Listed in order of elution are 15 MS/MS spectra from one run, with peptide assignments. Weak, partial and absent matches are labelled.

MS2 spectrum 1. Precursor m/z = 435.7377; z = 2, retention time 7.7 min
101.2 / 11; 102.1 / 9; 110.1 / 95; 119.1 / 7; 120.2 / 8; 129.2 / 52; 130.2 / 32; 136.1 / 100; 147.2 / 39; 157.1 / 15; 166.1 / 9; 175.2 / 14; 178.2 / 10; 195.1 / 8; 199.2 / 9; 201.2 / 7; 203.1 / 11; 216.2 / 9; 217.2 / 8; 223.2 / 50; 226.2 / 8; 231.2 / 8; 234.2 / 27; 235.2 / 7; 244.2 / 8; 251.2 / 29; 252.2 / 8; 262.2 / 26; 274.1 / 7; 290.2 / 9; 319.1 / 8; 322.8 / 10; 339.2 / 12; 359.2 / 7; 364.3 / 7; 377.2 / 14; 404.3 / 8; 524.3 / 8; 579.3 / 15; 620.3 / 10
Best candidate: HISEGLSK, 85%
Monoisotopic mass: 869.4607 Da
Backbone bonds with an ion: 5 of 7
What each peak is: y1-18 129.2, y1 147.2, y2-18 216.2, a2 223.2, y2 234.2, b2 251.2, y4 404.3, b5 524.3, y6 620.3

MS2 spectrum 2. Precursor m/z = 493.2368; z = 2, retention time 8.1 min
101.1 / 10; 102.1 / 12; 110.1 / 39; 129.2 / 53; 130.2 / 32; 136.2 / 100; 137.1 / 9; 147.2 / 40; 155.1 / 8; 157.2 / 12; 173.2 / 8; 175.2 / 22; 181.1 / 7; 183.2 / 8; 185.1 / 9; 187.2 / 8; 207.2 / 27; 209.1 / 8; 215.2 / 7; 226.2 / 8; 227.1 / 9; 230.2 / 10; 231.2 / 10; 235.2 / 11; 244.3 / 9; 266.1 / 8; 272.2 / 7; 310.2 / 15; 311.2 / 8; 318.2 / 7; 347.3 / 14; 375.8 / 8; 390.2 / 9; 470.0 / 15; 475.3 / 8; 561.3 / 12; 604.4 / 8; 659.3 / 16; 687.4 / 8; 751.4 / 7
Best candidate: YAM[Oxidation]EQSIK, 80%
What each peak is: y1-18 129.2, y1 147.2, a2 207.2, b2 235.2, y3 347.3, y4 475.3, y5 604.4, y6 751.4

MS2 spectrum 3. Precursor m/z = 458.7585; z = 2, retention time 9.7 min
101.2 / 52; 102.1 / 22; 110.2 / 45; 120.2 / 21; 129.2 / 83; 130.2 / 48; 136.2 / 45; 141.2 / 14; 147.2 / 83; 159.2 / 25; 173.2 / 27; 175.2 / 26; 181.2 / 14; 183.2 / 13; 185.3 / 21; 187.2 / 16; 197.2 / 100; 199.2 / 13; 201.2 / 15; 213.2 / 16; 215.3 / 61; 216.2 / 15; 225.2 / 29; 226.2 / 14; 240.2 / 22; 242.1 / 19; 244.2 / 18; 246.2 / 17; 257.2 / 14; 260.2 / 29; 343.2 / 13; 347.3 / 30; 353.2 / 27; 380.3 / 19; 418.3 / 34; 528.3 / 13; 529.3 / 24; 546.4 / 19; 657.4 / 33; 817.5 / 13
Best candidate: VSQDQVLK, 75%
What each peak is: y1-18 129.2, y1 147.2, a2 159.2, b2 187.2, y2-18 242.1, y4^2 244.2, y2 260.2, b6 657.4, y7 817.5

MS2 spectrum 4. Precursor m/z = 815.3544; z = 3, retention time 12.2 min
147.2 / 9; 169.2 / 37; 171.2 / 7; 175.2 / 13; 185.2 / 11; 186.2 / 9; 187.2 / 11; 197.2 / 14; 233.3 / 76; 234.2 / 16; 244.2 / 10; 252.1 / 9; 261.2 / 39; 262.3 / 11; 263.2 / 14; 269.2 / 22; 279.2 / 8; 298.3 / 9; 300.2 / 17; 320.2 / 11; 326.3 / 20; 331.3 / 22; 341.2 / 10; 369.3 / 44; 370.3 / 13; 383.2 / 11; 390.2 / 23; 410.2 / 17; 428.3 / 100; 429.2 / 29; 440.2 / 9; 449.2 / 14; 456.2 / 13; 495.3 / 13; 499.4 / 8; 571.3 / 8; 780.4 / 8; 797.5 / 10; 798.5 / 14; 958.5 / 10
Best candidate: M[Oxidation]LEGGDDVMEHQQGSGGSNAPPSK, 90%
Monoisotopic mass: 2443.0380 Da
Backbone bonds with an ion: 9 of 23
What each peak is: y1 147.2, a2 233.3, y2 234.2, b2 261.2, y3 331.3, b3 390.2, y4 428.3, y5 499.4, y17^3 571.3, y16-18^2 or y9-17 797.5, y11 958.5

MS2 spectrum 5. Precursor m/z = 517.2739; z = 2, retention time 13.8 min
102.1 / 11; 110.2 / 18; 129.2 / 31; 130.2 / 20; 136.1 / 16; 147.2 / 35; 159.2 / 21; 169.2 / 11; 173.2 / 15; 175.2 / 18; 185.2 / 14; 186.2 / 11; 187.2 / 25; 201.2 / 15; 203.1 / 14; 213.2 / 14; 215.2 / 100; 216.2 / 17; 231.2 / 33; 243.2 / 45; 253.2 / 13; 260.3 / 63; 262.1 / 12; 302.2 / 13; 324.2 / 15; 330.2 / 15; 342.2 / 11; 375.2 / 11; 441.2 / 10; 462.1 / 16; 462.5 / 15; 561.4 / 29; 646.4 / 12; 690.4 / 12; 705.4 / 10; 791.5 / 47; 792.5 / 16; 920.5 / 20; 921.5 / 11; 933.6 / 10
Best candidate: IETEVSDLK, 99%
Monoisotopic mass: 1032.5339 Da
Backbone bonds with an ion: 8 of 8
What each peak is: y1-18 129.2, y1 147.2, a2 215.2, b2 243.2, y2 260.3, y3 375.2, y4 462.5, y5 561.4, y6 690.4, y7 791.5, y7 13C 792.5, y8 920.5, y8 13C 921.5

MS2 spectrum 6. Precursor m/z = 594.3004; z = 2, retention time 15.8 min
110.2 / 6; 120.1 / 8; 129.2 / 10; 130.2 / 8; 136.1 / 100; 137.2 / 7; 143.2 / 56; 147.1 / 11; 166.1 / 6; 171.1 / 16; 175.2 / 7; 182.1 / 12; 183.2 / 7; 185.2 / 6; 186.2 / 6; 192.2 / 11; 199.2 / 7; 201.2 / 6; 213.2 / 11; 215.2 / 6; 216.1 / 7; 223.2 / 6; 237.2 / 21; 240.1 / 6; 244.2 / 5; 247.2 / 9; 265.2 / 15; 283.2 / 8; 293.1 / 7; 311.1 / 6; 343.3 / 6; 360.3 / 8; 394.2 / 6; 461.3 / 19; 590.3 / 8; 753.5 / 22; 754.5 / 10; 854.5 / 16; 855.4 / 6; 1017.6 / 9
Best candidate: GIYTYETNVK, 99%
Monoisotopic mass: 1186.5870 Da
Backbone bonds with an ion: 7 of 9
What each peak is: y1-18 129.2, Y immonium 136.1, a2 143.2, y1 147.1, b2 171.1, y3-17 343.3, y3 360.3, y4 461.3, y5 590.3, y6 753.5, y6 13C 754.5, y7 854.5, y7 13C 855.4, y8 1017.6

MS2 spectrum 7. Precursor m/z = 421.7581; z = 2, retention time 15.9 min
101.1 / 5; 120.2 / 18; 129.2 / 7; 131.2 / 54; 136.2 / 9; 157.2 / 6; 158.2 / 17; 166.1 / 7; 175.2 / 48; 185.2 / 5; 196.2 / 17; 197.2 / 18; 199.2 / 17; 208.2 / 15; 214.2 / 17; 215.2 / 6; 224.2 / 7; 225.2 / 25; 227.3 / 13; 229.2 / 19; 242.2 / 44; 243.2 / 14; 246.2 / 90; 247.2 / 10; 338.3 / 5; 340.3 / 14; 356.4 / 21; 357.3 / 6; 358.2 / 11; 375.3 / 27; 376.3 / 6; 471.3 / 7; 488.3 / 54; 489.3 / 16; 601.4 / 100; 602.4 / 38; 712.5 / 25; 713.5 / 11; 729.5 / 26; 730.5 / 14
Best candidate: IQIIEAR, 99%
Monoisotopic mass: 841.5022 Da
Backbone bonds with an ion: 6 of 6
What each peak is: y1-18 157.2, y1-17 158.2, y1 175.2, a2 214.2, b2-18 224.2, b2-17 225.2, y2-17 229.2, b2 242.2, y2 246.2, b3-17 338.3, y3-17 358.2, y3 375.3, y3 13C 376.3, y4-17 471.3, y4 488.3, y4 13C 489.3, y5 601.4, y5 13C 602.4, y6-17 712.5, y6-17 13C 713.5, y6 729.5, y6 13C 730.5

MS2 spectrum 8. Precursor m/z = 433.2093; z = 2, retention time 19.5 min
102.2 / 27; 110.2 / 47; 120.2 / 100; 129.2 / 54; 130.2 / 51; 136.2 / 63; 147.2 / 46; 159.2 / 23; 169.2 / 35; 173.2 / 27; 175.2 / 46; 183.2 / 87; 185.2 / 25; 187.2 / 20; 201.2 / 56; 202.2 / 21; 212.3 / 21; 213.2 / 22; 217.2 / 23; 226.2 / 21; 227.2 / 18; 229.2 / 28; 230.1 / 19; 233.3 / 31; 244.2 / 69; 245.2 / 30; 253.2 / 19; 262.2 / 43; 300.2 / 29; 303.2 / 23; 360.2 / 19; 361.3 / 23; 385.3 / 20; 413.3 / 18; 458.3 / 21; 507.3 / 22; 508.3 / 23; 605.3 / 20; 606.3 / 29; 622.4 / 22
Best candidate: MLDFDPK, 70%
What each peak is: F immonium 120.2, y1-18 129.2, y1 147.2, a2 217.2, y2-18 226.2, y2 244.2, b3 360.2, b4 507.3, b5 622.4

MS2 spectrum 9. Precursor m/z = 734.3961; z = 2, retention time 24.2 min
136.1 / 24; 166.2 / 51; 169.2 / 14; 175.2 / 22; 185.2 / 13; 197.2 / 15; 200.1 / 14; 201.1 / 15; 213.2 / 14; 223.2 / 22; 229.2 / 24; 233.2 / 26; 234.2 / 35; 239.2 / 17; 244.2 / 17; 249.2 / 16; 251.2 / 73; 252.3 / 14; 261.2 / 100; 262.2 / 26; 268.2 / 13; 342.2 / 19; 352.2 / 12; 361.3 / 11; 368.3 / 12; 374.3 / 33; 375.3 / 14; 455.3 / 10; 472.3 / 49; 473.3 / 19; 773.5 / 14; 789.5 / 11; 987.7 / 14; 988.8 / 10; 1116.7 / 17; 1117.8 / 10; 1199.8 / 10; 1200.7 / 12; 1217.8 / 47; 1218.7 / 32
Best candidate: IHTETISVDSPLR, 90%
Monoisotopic mass: 1466.7729 Da
Backbone bonds with an ion: 6 of 12
What each peak is: y1 175.2, a2 223.2, b2-18 233.2, b2 251.2, b3 352.2, y3-17 368.3, y4-17 455.3, y4 472.3, y4 13C 473.3, y7 773.5, y9 987.7, y9 13C 988.8, y10 1116.7, y10 13C 1117.8, y11-17 1200.7, y11 1217.8, y11 13C 1218.7

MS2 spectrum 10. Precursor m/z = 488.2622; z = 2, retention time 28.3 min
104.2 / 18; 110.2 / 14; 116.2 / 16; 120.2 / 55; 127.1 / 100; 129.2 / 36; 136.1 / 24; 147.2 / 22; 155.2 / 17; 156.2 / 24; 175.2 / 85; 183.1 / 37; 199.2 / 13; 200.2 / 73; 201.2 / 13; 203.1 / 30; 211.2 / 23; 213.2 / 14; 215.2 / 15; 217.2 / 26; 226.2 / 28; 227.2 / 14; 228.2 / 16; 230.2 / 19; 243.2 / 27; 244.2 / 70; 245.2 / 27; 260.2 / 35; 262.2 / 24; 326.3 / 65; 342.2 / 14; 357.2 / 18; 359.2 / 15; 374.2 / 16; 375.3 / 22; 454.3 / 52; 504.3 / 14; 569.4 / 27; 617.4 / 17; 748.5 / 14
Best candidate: NLMIELDK, 98%
Monoisotopic mass: 974.5107 Da
Backbone bonds with an ion: 6 of 7
What each peak is: M immonium 104.2, y1-18 129.2, y1 147.2, a2 200.2, b2-17 211.2, b2 228.2, y2 262.2, b3-17 342.2, y3-18 357.2, b3 359.2, y3 375.3, b4-18 454.3, y4 504.3, y5 617.4, y6 748.5

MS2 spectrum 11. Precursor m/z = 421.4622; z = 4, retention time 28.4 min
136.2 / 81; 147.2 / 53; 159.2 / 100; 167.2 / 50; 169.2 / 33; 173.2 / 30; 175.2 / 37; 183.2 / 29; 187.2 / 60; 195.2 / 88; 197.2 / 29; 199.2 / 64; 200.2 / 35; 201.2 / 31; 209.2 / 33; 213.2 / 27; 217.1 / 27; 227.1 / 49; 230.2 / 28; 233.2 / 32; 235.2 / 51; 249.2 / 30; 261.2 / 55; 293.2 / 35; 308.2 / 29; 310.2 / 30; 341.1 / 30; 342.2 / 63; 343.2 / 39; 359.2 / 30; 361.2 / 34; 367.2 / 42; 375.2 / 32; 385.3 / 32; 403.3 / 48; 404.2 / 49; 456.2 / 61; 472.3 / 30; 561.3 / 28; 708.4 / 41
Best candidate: VPEDNILGHFGHGYK, 90%
Monoisotopic mass: 1681.8213 Da
Backbone bonds with an ion: 6 of 14
What each peak is: Y immonium 136.2, y1 147.2, a2 169.2, b2 197.2, b3-18 308.2, y2 310.2, y3 367.2, y5 561.3, y6 708.4

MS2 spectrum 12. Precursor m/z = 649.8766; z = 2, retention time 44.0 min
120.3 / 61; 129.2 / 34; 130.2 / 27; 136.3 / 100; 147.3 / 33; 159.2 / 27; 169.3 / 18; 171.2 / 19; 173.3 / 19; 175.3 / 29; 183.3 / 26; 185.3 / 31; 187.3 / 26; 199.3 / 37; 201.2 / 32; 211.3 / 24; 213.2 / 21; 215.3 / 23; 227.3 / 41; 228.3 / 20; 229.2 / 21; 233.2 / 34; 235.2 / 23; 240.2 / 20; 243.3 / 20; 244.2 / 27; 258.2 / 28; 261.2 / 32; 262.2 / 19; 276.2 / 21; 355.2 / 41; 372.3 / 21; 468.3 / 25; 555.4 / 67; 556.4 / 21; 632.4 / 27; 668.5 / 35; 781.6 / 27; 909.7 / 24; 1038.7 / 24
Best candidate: YPEQIIPLLGR, 95%
Monoisotopic mass: 1297.7394 Da
Backbone bonds with an ion: 6 of 10
What each peak is: y1 175.3, y2-17 215.3, a2 233.2, b2-18 243.3, b2 261.2, b3-18 372.3, y5 555.4, y5 13C 556.4, y6 668.5, y7 781.6, y8 909.7, y9 1038.7

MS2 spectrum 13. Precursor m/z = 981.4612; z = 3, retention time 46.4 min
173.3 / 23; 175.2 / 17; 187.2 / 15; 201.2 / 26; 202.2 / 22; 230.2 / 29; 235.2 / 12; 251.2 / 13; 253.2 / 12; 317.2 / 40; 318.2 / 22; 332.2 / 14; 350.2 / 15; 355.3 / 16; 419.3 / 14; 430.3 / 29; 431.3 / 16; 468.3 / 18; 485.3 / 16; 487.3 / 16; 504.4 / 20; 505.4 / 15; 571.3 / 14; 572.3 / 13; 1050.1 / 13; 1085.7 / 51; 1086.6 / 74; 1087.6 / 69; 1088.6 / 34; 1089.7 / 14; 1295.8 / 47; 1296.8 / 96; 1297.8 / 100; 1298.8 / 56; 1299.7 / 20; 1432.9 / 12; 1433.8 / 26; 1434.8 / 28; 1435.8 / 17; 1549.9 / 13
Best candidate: LSNDMGEVSYVSLDHPIPTGYYPTMR, 90%
Monoisotopic mass: 2941.3626 Da
Backbone bonds with an ion: 7 of 25
What each peak is: a2 173.3, y1 175.2, b2 201.2, b4 430.3, y4-17 487.3, y4 504.4, y9 1085.7, y11 1295.8, y12 1432.9

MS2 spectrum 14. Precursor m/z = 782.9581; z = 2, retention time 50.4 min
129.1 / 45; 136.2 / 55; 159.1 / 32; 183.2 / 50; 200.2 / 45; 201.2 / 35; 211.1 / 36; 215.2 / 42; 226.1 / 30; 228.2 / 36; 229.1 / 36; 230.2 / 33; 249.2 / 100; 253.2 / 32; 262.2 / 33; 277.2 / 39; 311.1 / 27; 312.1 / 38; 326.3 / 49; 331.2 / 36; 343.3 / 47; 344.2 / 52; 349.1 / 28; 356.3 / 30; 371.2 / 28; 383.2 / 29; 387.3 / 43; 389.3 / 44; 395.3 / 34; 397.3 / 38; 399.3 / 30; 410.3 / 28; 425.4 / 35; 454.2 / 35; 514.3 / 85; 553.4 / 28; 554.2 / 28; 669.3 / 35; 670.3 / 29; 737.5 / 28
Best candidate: YLVGLGIVTFLAGNK, 40%
What each peak is: y1-18 129.1, a2 249.2, b2 277.2, y4-18 371.2, y4 389.3, y8^2 425.4

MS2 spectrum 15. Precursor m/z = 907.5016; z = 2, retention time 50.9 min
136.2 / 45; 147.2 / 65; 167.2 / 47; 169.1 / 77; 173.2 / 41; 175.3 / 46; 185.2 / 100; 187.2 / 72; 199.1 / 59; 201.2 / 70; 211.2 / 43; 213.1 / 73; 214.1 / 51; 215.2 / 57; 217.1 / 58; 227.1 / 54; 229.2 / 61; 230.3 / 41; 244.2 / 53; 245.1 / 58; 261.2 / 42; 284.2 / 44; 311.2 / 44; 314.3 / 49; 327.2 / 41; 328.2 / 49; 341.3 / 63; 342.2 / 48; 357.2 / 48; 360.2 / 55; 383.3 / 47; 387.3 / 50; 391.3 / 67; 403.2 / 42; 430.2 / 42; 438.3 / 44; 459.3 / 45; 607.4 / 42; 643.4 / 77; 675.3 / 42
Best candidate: VEDDPSPVAYVIVLLGK, 35%
What each peak is: Y immonium 136.2, y1 147.2, a2 201.2, b2 229.2, y4 430.2, b4 459.3, b6 643.4

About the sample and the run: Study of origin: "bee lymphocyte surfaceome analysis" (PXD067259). Taxonomy: Apis mellifera. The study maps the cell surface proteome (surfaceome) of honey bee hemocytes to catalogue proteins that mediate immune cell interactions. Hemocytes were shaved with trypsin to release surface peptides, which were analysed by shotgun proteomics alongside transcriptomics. Experimental condition: material: hemocytes; extract: cell-surface tryptic shaving peptides. Digested with trypsin. Precursors were fragmented using HCD; instrument: Orbitrap Exploris 240. The fragment scans are low resolution (about ±0.5 m/z).